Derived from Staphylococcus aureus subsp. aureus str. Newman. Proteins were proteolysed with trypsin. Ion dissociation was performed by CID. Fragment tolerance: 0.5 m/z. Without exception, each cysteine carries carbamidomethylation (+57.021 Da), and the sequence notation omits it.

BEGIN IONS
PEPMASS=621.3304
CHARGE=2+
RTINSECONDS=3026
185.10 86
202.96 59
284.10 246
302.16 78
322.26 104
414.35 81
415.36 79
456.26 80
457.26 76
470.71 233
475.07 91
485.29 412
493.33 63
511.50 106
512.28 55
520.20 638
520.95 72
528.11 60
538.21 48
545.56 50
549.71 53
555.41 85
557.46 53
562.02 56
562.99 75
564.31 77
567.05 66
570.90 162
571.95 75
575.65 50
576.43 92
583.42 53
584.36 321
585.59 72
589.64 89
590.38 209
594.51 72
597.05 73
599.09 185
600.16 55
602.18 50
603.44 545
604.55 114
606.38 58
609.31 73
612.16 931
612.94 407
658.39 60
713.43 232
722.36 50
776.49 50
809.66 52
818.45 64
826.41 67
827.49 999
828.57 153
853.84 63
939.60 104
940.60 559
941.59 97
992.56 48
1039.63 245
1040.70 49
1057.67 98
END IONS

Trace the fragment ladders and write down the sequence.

Precursor m/z 621.3304 at 2+ works out to 1240.646 Da neutral mass.

y ladder as read from the C-terminus, with water plus a proton (19.018) as the base:
y2 322.26: +303.24 = a gap, perhaps F + R, or M(+15.99) + R
y3 485.29: +163.03 = Y
y4 584.36: +99.07 = V
y5 713.43: +129.07 = E
y6 827.49: +114.06 = N
y7 940.60: +113.11 = L/I
y8 1039.63: +99.03 = V
Going from the last y ion to the whole peptide (MH+): 202.02 = a gap, perhaps A + M, or D + S, or T + T

b ladder as read from the N-terminus, with a proton (1.007) as the base:
b ion 302.16: +301.15 = a gap, perhaps D + W
b ion 415.36: +113.20 = L/I
b ion 658.39: +243.03 = a gap, perhaps D + K/Q, or E + N, or G + W, or R + S
b ion 1057.67: +399.28 = residues left unassigned
From the final b ion to the whole peptide (MH+ minus water): 165.97 = residues left unassigned

The complement of y 322.26 lies 137.27 from b 1057.67: H

Putting the steps together: [202.02]VLNEVYH[165.97]. This is not a full sequence. Leu and Ile weigh the same, so both are written L.

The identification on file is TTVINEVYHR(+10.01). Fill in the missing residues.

202.02: TT, 202.095 by calculation
165.97: R(+10.01), 166.109 by calculation
The whole peptide comes to 1240.644 Da, against 1240.646 measured.

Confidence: 99%
Ions assigned:
185.10  y1 or b2-H2O
302.16  b3
322.26  y2
414.35  y6++
415.36  b4
470.71  y7++
485.29  y3
511.50  y8-H2O++ or b5-H2O
520.20  y8++
570.90  y9++
584.36  y4
612.16  precursor-H2O++
658.39  b6
713.43  y5
827.49  y6
828.57  y6 iso1
940.60  y7
941.59  y7 iso1
1039.63  y8
1057.67  b9